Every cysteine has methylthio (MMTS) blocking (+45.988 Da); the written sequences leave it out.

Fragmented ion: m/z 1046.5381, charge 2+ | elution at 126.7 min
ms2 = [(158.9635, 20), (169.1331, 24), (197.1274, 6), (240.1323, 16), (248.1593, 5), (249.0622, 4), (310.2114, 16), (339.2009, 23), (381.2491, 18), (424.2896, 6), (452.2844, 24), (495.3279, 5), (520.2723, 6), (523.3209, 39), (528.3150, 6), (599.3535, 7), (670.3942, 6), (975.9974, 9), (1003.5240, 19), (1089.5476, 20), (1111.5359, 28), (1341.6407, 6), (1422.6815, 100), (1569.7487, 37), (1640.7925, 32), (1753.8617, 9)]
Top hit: AAPVLAFPVDGPNSTIGGASTK with a sodium ion in place of a proton (+21.982 Da) (unlocalised) [low, 40%] / something else [low, 60%]
Neutral mass: 2091.062 Da
Matched peaks:
mz,ion
1422.68,y15
523.32,b6
1569.75,y16
1640.79,y17
452.28,b5
169.13,int. PV-CO
339.20,b4
1089.55,y12
1003.52,b10
381.25,int. APVL
310.21,int. PVL
240.13,b3
1753.86,y18
528.32,int. PVLAF
424.29,a5
520.27,y6
1341.64,b14-NH3
670.39,b7
197.13,int. PV
495.33,a6
248.16,y2

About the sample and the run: The analysed material came from Saccharomyces cerevisiae. The sample: material: whole cell lysate, affinity pulldown eluate; medium: YPD; time: mid-exponential phase. The proteins underwent trypsin digestion. MS instrument: Q Exactive.